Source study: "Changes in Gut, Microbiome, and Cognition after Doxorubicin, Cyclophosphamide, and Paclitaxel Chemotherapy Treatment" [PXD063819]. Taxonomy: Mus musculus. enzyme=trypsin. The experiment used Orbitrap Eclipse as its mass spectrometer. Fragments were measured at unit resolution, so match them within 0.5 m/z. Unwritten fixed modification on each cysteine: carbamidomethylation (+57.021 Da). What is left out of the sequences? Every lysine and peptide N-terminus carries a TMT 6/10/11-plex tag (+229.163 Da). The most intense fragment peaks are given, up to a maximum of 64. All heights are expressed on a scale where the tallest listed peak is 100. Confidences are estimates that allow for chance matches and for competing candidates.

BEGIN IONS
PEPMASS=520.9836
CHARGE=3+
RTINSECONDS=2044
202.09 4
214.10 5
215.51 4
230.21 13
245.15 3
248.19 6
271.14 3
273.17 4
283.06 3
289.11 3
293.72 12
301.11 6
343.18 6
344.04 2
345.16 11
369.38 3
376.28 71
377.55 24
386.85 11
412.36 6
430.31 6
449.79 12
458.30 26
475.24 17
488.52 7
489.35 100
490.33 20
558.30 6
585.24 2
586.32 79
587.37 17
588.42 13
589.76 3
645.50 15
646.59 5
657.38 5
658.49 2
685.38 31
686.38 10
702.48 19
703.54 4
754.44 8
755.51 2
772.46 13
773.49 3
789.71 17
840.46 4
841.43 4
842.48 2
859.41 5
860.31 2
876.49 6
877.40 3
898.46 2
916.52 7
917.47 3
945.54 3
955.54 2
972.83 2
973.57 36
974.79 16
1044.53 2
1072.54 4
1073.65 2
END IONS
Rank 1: DIQVSSGGVLK
Estimated probability: 99%
Modified residues: only the fixed ones; Molecular formula: C63[13C]8H123N15[15N]2O21; Theoretical neutral mass: 1559.9289 Da; Error: +0.1 ppm; Bonds covered: 10 of 10; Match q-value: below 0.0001; Species: Mus musculus
Marked peaks: 245.15 [y2++], 293.72 [b3++], 345.16 [b1+], 376.28 [y1+], 386.85 [b5++], 449.79 [b7-H2O++], 458.30 [b2+], 488.52 [y8++], 489.35 [y2+], 490.33 [y2+ isotope], 558.30 [a3+], 586.32 [b3+], 587.37 [b3+ isotope], 588.42 [y3+], 645.50 [y4+], 646.59 [y4+ isotope], 657.38 [a4+], 685.38 [b4+], 686.38 [b4+ isotope], 702.48 [y5+], 703.54 [y5+ isotope], 754.44 [b5-H2O+], 755.51 [b5-H2O+ isotope], 772.46 [b5+], 773.49 [b5+ isotope], 841.43 [b6-H2O+], 859.41 [b6+], 860.31 [b6+ isotope], 876.49 [y7+], 877.40 [y7+ isotope], 898.46 [b7-H2O+], 916.52 [b7+], 917.47 [b7+ isotope], 955.54 [b8-H2O+], 973.57 [b8+], 1072.54 [b9+], 1073.65 [b9+ isotope]